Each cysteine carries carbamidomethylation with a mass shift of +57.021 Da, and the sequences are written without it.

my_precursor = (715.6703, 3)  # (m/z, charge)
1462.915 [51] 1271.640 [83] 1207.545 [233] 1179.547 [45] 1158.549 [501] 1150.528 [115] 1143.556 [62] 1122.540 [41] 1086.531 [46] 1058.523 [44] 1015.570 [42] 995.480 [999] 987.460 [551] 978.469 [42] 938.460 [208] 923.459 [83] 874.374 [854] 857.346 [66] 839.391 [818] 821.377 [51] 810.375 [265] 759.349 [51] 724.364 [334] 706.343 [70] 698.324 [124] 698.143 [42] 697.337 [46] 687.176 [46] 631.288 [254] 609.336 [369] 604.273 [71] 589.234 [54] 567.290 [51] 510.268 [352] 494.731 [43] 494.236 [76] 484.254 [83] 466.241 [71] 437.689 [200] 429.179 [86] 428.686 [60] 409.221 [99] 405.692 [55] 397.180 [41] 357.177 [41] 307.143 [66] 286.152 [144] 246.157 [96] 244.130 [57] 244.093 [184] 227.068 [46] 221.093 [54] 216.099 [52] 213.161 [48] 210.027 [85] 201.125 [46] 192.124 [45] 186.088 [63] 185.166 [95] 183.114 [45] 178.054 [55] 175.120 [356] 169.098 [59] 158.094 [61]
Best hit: REPTM(+15.99)QDLYGVDDVTYAR
Chance of being right: 99%
PTMs: oxidation on M5
Formula: C91H141N25O33S
Precursor error: +2.2 ppm
Share of listed intensity explained: 86%
Backbone bonds with an ion: 15 of 17
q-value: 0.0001
Protein: Lhc-like protein Lhl4 (Lhl4, Q5W9T0)
Residues: 220-237
Organism: Chlamydomonas reinhardtii
Precursor neutral mass: 2143.989 Da
Identified fragments:
158.094,y1-17
175.120,y1
183.114,VT-18 internal
201.125,VT internal
216.099,QD-28 internal
221.093,YG internal
244.093,QD internal
246.157,y2
286.152,b2
307.143,b5-18^2
357.177,QDL internal
409.221,y3
428.686,b7-18^2
429.179,b7-17^2
437.689,b7^2
466.241,b4-18
484.254,b4
494.236,b8^2
510.268,y4
567.290,b5-64
589.234,PTM(+15.99)QD internal
604.273,b10^2
609.336,y5
631.288,b5
724.364,y6
759.349,b6
810.375,b7-64
821.377,y7-18
839.391,y7
857.346,b7-17
874.374,b7
923.459,b8-64
938.460,y8
987.460,b8
995.480,y9
1086.531,b9-64
1150.528,b9
1158.549,y10
1179.547,a10
1207.545,b10
1271.640,y11

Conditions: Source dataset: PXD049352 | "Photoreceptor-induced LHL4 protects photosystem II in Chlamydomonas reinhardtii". This one is from Chlamydomonas reinhardtii. Proteins were digested with trypsin. Acquisition was done on Orbitrap Exploris 480.